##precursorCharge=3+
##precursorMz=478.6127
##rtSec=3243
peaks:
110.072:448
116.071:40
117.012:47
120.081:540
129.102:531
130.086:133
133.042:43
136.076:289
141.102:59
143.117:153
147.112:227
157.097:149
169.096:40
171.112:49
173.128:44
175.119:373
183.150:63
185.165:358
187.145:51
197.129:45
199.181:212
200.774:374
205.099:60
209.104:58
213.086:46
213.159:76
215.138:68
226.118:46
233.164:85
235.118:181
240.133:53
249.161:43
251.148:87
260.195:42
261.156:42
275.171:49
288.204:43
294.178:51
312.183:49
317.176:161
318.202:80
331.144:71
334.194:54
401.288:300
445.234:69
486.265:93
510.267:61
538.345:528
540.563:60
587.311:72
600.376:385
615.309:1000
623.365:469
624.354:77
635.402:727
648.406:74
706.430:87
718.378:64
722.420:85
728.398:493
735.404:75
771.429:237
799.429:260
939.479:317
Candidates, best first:
- SRLEEIAPHLIR, 99%
Theoretical neutral mass: 1432.8150 Da
Mass error: +0.9 ppm
Matched intensity: 42%
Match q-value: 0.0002
Source protein: NADH-ubiquinone oxidoreductase 75 kDa subunit, mitochondrial (Ndufs1, A0A7M6W5S3)
Location: 649-660
Species: Apis mellifera
Observed mass: 1432.816 Da
Labelled peaks: 110.072: Imm-H; 175.119: y1; 288.204: y2; 318.202: y5^2+; 401.288: y3; 486.265: b4; 538.345: y4; 587.311: a5; 615.309: b5; 635.402: y5; 706.430: y6; 728.398: b6; 771.429: a7; 799.429: b7

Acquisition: The biological source of the sample is Apis mellifera. The protein sample was treated with trypsin for digestion. What were the spectra measured on? Q Exactive.